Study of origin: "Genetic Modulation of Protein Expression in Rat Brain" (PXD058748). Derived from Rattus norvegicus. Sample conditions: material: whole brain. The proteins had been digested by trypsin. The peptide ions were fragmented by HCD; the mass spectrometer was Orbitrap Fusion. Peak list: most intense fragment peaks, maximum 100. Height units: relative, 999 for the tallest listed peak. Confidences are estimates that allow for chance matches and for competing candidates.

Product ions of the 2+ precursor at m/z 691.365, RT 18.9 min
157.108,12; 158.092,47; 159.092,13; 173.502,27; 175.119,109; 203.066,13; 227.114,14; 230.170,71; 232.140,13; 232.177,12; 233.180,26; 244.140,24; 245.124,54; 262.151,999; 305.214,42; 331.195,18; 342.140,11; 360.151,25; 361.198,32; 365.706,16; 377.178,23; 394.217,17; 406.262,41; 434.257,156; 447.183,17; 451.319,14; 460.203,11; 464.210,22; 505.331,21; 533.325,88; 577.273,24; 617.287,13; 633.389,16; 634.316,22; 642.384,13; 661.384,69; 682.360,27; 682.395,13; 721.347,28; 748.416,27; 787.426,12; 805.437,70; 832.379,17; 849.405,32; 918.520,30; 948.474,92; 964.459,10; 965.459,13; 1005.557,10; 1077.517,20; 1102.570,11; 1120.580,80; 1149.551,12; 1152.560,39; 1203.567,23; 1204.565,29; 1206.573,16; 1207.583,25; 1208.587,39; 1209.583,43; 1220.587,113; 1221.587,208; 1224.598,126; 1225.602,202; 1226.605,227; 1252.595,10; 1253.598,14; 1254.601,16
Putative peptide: (tmtpro)-EVQSGLSDSR
Certainty: 99%
Molecular formula: C50[13C]7H97N15[15N]2O22; Calculated monoisotopic mass: 1380.7170 Da; Explained intensity: 60%; Order not fixed by the main ion series: none
Annotated peaks: [(157.108, "y1-H2O"), (158.092, "y1-NH3"), (175.119, "y1"), (203.066, "SD internal"), (244.140, "y2-H2O"), (245.124, "y2-NH3"), (262.151, "y2"), (305.214, "whole tag"), (360.151, "y3-NH3"), (377.178, "y3"), (406.262, "a1"), (434.257, "b1"), (447.183, "y4-NH3"), (464.210, "y4"), (505.331, "a2"), (533.325, "b2"), (617.287, "y6-NH3"), (633.389, "a3"), (634.316, "y6"), (661.384, "b3"), (682.360, "prec-H2O 2+"), (721.347, "y7"), (748.416, "b4"), (787.426, "b5-H2O"), (805.437, "b5"), (832.379, "y8-NH3"), (849.405, "y8"), (918.520, "b6"), (948.474, "y9"), (1005.557, "b7"), (1102.570, "b8-H2O"), (1120.580, "b8")]